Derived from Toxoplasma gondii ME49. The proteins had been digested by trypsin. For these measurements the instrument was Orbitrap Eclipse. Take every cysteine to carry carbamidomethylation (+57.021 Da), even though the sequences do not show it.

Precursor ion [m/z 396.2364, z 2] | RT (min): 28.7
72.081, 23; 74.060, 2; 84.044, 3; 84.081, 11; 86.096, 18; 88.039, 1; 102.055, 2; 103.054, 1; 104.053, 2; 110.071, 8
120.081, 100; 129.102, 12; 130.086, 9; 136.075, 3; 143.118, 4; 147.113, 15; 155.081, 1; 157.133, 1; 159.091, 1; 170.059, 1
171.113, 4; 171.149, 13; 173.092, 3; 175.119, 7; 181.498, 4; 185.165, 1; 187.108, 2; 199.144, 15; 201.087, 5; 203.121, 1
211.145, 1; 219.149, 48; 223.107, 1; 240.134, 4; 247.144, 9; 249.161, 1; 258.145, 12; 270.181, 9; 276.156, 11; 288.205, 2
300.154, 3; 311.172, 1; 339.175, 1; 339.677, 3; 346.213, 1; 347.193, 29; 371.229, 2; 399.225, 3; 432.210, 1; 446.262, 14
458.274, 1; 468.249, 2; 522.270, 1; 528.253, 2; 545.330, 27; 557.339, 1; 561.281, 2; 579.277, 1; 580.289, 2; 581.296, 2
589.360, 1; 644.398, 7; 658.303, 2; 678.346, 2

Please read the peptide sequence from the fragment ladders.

Precursor m/z = 396.2364, charge = 2+, neutral mass = 790.458 Da.

The y-ion series, read from the C-terminus, with a start of 19.018 (water plus a proton):
y1 147.113: +128.095 = K
y2 276.156: +129.043 = E
y3 347.193: +71.037 = A
y4 446.262: +99.069 = V
y5 545.330: +99.068 = V
y6 644.398: +99.068 = V
MH+ minus the last y ion: 147.07 = F

b ions read from the N-terminal end; the starting point is a proton (1.007):
b2 247.144: +246.137 = possibly F + V (order not shown)
b3 346.213: +99.069 = V

Calculated mass 790.459 Da; matched peptide FVVVAEK.

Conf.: 0.99
Peaks accounted for: 72.081: imm(V); 84.044: imm(E-H2O); 84.081: imm(K-NH3); 102.055: imm(E); 120.081: imm(F); 129.102: y1-H2O; 130.086: y1-NH3; 143.118: internal-VA-CO; 147.113: y1; 171.113: internal-VA; 171.149: internal-VV-CO; 173.092: internal-AE-CO; 199.144: internal-VV; 201.087: internal-AE; 219.149: a2; 247.144: b2; 258.145: y2-H2O; 270.181: internal-VVA; 276.156: y2; 300.154: internal-VAE; 346.213: b3; 347.193: y3; 399.225: internal-VVAE; 446.262: y4; 545.330: y5; 644.398: y6